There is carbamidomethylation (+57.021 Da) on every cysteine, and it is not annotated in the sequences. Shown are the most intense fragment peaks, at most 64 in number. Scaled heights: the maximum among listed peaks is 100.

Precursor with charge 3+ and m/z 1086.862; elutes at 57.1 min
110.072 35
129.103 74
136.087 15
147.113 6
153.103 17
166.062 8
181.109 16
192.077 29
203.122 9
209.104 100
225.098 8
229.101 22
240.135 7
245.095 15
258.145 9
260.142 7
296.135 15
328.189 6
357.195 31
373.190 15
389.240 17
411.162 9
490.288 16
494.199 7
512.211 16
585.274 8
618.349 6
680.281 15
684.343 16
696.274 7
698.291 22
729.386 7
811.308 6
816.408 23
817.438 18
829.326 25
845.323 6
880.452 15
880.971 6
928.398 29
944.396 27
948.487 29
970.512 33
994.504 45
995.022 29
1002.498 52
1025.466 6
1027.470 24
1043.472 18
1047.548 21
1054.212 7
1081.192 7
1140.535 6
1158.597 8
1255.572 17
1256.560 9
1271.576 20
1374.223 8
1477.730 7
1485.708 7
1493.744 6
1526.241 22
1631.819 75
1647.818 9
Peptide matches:
1. AHSDTWMVVLDPM[Oxidation]KPGGPFEVMAQQTLEK (fairly confident)
2. AHSDTWM[Oxidation]VVLDPMKPGGPFEVMAQQTLEK (doubtful)
Same sequence; the site is what is uncertain.
Modified residues: oxidation on M13; Bond coverage: 20 of 28; Protein: Sialate O-acetylesterase (SIAE, Q9HAT2); Organism: Homo sapiens; Neutral mass: 3257.564 Da
Labelled peaks, taking the likeliest candidate:
110.072 35 imm. H
129.103 74 y1-H2O
136.087 15 none
147.113 6 y1
153.103 17 none
166.062 8 none
181.109 16 a2
192.077 29 none
203.122 9 none
209.104 100 b2
225.098 8 internal-HS
229.101 22 none
240.135 7 none
245.095 15 internal-PM[Oxidation]
258.145 9 y2-H2O
260.142 7 none
296.135 15 b3
328.189 6 internal-VLD
357.195 31 none
373.190 15 internal-PM[Oxidation]K
389.240 17 y3
411.162 9 b4
490.288 16 y4
494.199 7 b5-H2O
512.211 16 b5
585.274 8 none
618.349 6 y5
680.281 15 b6-H2O
684.343 16 none
696.274 7 none
698.291 22 b6
729.386 7 y6-NH3
811.308 6 b7-H2O
816.408 23 y15++
817.438 18 y7
829.326 25 b7
845.323 6 none
880.452 15 y16++
880.971 6 none
928.398 29 b8
944.396 27 none
948.487 29 y8
970.512 33 none
994.504 45 none
995.022 29 none
1002.498 52 y18++
1025.466 6 none
1027.470 24 b9
1043.472 18 none
1047.548 21 y9
1054.212 7 none
1081.192 7 precursor-NH3+++
1140.535 6 b10
1158.597 8 y10-H2O
1255.572 17 b11
1256.560 9 none
1271.576 20 none
1374.223 8 none
1477.730 7 y13
1485.708 7 none
1493.744 6 none
1526.241 22 none
1631.819 75 y15
1647.818 9 none

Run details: The sample is from Homo sapiens. Proteolytic enzyme: trypsin. The fragmentation method was HCD.